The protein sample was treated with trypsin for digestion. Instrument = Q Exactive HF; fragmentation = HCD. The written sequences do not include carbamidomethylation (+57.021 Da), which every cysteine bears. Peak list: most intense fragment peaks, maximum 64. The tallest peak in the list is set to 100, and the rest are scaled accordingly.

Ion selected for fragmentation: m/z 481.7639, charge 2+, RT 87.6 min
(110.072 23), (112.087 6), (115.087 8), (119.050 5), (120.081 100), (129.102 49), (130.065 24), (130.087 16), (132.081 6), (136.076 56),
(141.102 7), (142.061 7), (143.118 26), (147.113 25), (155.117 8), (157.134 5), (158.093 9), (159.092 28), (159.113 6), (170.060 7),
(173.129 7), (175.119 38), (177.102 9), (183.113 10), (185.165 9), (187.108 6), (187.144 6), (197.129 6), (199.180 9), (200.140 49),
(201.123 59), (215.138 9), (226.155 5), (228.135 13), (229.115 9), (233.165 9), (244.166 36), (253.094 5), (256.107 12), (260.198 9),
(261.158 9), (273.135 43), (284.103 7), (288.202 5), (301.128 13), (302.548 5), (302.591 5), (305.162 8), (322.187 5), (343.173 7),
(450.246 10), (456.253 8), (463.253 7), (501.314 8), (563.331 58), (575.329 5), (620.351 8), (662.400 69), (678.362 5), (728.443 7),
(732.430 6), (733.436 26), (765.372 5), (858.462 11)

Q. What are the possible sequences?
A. NWVLQFR 99%

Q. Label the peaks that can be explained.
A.
- Imm-R-NH3, 112.09
- Imm-F, 120.08
- y1-NH3, 158.09
- Imm-W, 159.09
- y1, 175.12
- a2, 273.14
- b2-NH3, 284.10
- b2, 301.13
- y2-NH3, 305.16
- y2, 322.19
- y3, 450.25
- y4, 563.33
- y5, 662.40

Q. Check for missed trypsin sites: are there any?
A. No missed cleavages.

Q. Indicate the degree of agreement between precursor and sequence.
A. The m/z should be 481.7640 in theory, so the error is -0.1 ppm.

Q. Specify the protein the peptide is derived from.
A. Glycogen debranching enzyme (GEV33_014174, A0A8J6H676), residues 524 to 530.

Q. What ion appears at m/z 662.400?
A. Ion: y5. m/z: 662.400. Corresponds to the last 5 residues (VLQFR), charge 1+.